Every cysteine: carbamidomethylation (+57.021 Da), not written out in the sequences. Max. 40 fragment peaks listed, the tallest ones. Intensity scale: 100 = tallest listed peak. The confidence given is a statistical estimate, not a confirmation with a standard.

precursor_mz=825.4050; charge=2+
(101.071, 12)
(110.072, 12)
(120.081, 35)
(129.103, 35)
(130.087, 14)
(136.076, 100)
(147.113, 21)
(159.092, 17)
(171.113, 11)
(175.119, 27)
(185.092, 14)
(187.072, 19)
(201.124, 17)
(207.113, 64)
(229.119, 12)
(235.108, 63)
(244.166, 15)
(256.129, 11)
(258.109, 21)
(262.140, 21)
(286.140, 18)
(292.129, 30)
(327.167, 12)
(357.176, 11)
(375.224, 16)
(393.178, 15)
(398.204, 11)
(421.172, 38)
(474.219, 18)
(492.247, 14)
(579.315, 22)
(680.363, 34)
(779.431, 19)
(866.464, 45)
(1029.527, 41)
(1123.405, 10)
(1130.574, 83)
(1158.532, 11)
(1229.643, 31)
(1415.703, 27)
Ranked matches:
#1 YAGEVTYSVTGFLDK (99%)
Mods: none
Chemical formula: C76H112N16O25
Matched intensity: 82%
Bonds covered: 12 of 14
Protein match: Unconventional myosin-Ic (MYO1C, O00159)
Location: 547-561
Neutral mass: 1648.795 Da
Residues whose order the peaks leave open: Y1-A2, G11-F12
Marked peaks: 120.081 (imm. F) | 129.103 (y1-H2O) | 130.087 (y1-NH3) | 136.076 (imm. Y) | 147.113 (y1) | 187.072 (internal-GE) | 201.124 (internal-VT) | 207.113 (a2) | 229.119 (internal-EV) | 235.108 (b2) | 258.109 (internal-AGE) | 262.140 (y2) | 286.140 (internal-GEV) | 292.129 (b3) | 357.176 (internal-AGEV) | 375.224 (y3) | 393.178 (a4) | 421.172 (b4) | 579.315 (y5) | 680.363 (y6) | 779.431 (y7) | 866.464 (y8) | 1029.527 (y9) | 1130.574 (y10) | 1229.643 (y11) | 1415.703 (y13)

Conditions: Origin (species): Homo sapiens. The sample: material: kidney tissue; method: LC-MS/MS, Q Exactive HF. The fragments were produced by HCD.